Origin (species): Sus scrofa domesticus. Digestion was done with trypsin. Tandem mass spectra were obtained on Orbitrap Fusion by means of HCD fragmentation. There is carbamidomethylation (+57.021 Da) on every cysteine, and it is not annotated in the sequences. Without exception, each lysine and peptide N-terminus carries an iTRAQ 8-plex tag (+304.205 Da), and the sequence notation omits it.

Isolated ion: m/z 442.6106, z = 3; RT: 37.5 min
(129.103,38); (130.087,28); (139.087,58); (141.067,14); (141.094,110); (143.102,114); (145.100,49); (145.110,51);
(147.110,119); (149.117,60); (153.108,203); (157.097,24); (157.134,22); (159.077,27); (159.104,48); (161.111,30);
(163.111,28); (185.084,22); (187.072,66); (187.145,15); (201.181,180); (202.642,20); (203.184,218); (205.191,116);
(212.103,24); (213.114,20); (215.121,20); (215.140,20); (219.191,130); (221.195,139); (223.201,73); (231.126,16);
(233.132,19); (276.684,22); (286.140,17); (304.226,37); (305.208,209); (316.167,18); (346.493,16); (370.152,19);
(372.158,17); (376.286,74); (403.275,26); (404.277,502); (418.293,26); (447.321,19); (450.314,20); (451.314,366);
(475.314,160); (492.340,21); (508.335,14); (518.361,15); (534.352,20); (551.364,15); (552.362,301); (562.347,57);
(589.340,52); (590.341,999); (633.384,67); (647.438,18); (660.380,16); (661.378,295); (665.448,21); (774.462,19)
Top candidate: VADALTK
Confidence: probable
Lower-ranked matches: -
Molecular formula: C45[13C]14H104N14[15N]2O17; Monoisotopic mass: 1324.8176 Da; Error: -5.7 ppm; Bonds covered: 6 of 6; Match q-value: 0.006; Observed mass: 1324.810 Da; Order not fixed by the main ion series: none
Ions assigned:
m/z 451.314: y1
m/z 552.362: y2
m/z 276.684: y2++
m/z 665.448: y3
m/z 404.277: b1
m/z 475.314: b2
m/z 590.341: b3
m/z 661.378: b4
m/z 774.462: b5
m/z 534.352: y2-H2O
m/z 647.438: y3-H2O
m/z 376.286: a1
m/z 447.321: a2
m/z 562.347: a3
m/z 633.384: a4
m/z 187.072: internal AD
m/z 305.208: whole tag